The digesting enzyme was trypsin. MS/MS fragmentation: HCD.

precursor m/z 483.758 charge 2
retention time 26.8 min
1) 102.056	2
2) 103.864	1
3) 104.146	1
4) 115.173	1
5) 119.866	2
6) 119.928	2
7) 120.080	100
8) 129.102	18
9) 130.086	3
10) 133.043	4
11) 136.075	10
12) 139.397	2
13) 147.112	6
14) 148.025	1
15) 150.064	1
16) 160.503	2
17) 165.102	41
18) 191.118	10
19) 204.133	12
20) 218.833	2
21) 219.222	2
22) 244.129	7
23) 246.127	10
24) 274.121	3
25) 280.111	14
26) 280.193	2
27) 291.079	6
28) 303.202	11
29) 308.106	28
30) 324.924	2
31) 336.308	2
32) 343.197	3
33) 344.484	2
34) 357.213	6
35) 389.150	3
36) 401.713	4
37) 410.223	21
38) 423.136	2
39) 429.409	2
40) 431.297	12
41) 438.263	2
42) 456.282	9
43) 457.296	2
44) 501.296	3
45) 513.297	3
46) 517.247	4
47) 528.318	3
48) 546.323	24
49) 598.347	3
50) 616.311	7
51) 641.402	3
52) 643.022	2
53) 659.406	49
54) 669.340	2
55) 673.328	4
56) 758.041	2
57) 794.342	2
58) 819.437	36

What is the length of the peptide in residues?
Peptide length = 8 residues.

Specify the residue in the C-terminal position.
Lysine, K.

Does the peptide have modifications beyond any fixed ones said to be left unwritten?
Yes. Present: carbamidomethylation on C2.

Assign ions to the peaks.
y1 +K 147.11
y2 +G 204.13
y3 +V 303.20
y4 +K 431.30
y5 +D 546.32
y6 +I 659.41
y7 +C(cam) 819.44
y7 2+ 410.22
b2 +FC(cam) 308.11
y1-H2O 129.10
y1-NH3 130.09
y5-H2O 528.32
y6-H2O 641.40
y7-NH3 2+ 401.71
a2 280.11
internal-DK 244.13
internal-C(cam)I-CO 246.13
internal-C(cam)I 274.12
internal-DKV 343.20
internal-IDK 357.21
internal-C(cam)ID 389.15
internal-IDKV 456.28
imm F 120.08
imm C(cam) 133.04

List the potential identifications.
FC(cam)IDKVGK (confidence 0.99)

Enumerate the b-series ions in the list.
b2.

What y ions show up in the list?
y1, y2, y3, y4, y5, y6 and y7.

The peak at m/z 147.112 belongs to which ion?
That peak, m/z 147.112, is y1: the last residue (K), charge 1+.

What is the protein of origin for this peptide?
NEDD4-like E3 ubiquitin-protein ligase WWP2 (WWP2, O00308), residues 821 to 828.